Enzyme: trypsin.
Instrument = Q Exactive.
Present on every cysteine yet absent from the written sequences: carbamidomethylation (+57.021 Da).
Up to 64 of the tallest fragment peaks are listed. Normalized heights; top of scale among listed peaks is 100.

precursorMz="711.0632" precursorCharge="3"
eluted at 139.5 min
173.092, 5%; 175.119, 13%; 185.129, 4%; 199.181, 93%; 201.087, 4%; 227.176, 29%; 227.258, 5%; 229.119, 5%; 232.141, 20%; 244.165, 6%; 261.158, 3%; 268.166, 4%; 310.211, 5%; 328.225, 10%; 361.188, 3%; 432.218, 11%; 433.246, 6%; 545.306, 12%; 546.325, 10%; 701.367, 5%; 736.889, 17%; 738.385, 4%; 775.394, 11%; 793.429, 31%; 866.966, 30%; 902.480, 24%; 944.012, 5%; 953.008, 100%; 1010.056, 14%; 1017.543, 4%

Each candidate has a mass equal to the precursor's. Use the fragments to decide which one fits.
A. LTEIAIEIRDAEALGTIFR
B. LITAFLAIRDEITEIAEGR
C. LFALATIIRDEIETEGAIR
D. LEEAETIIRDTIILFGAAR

Answer: B

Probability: 99%
Peaks accounted for: 173.09 = internal TA | 175.12 = y1 | 185.13 = internal LA | 199.18 = a2 | 201.09 = internal AE | 227.18 = b2 | 232.14 = y2 | 261.16 = internal FL | 310.21 = b3-H2O | 328.23 = b3 | 361.19 = y3 | 432.22 = y4 | 433.25 = internal ITAF | 545.31 = y5 | 546.33 = b5 | 701.37 = y12++ | 736.89 = y13++ | 775.39 = y7 | 793.43 = y14++ | 866.97 = y15++ | 902.48 = y16++ | 944.01 = y17-H2O++ | 953.01 = y17++